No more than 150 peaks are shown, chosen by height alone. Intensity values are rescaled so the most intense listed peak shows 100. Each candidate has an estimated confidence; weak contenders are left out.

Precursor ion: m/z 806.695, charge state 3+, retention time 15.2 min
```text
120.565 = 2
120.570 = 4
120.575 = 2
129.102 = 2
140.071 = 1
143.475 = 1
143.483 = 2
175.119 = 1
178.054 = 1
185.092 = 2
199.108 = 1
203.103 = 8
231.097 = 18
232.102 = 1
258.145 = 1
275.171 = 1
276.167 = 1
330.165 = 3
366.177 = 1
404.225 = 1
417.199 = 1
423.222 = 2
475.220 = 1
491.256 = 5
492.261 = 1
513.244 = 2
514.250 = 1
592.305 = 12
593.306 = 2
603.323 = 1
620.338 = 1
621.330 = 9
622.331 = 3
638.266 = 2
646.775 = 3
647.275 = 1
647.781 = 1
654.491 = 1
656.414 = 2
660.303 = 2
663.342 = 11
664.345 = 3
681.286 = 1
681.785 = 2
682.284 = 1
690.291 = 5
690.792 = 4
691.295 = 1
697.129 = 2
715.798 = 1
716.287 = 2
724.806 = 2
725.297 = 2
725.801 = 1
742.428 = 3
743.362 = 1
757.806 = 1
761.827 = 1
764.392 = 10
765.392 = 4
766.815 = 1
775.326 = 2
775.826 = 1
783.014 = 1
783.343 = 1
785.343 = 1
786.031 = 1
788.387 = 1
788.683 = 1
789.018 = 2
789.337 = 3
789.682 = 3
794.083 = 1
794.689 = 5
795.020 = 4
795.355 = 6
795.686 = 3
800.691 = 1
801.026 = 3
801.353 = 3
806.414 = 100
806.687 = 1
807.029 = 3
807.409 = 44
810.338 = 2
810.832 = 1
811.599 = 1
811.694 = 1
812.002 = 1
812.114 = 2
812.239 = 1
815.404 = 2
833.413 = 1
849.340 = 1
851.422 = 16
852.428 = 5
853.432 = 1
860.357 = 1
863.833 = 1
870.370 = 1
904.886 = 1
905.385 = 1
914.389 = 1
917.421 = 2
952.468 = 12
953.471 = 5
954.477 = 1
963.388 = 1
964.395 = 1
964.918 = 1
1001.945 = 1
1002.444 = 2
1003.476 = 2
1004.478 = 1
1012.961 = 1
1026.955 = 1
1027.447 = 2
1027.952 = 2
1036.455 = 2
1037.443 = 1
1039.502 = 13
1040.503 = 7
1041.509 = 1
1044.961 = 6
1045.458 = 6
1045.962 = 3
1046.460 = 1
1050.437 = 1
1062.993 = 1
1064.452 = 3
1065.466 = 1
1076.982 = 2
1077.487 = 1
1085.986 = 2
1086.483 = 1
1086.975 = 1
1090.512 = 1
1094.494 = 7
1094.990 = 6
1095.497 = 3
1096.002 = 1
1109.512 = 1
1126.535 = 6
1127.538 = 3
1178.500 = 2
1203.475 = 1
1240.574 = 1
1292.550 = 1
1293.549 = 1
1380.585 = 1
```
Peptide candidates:
  TEVSNKEEM[+15.9949]NNSSTSTATSQTR (confidence 99%)
PTMs: oxidation on M9
Explained intensity: 47%
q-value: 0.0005
Precursor neutral mass: 2417.063 Da
Stretches of unproven order: T1-E2, N5-E8
Explained peaks: 175.119 y1, 203.103 a2, 231.097 b2, 232.102 b2 13C, 258.145 int KE, 276.167 y2, 330.165 b3, 404.225 y3, 417.199 b4, 491.256 y4, 492.261 y4 13C, 592.305 y5, 593.306 y5 13C, 638.266 b11-NH3++, 646.775 b11++, 647.275 b11++ 13C, 647.781 b11++ 13C2, 663.342 y6, 664.345 y6 13C, 681.286 b12-H2O++, 681.785 b12-H2O++ 13C, 682.284 b12-H2O++ 13C2, 690.291 b12++, 690.792 b12++ 13C, 691.295 b12++ 13C2, 724.806 b13-H2O++, 725.297 b13-NH3++, 725.801 b13-NH3++ 13C, 764.392 y7, 765.392 y7 13C, 775.326 b14-H2O++, 775.826 b14-H2O++ 13C, 800.691 p-H2O+++, 801.026 p-NH3+++, 801.353 p-NH3+++ 13C, 833.413 y8-H2O, 851.422 y8, 852.428 y8 13C, 853.432 y8 13C2, 904.886 b17-H2O++, 905.385 b17-H2O++ 13C, 917.421 b8, 952.468 y9, 953.471 y9 13C, 954.477 y9 13C2, 1012.961 y19-CH4SO++, 1036.455 y19-NH3++, 1039.502 y10, 1040.503 y10 13C, 1041.509 y10 13C2, 1044.961 y19++, 1045.458 y19++ 13C, 1045.962 y19++ 13C2, 1046.460 y19++ 13C3, 1064.452 b9, 1085.986 y20-NH3++, 1086.483 y20-NH3++ 13C, 1086.975 y20-NH3++ 13C2, 1094.494 y20++, 1094.990 y20++ 13C, 1095.497 y20++ 13C2, 1096.002 y20++ 13C3, 1109.512 y11-NH3, 1126.535 y11, 1127.538 y11 13C, 1178.500 b10, 1240.574 y12, 1292.550 b11, 1293.549 b11 13C

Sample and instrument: The proteins had been digested by trypsin. Instrument | Orbitrap Ascend.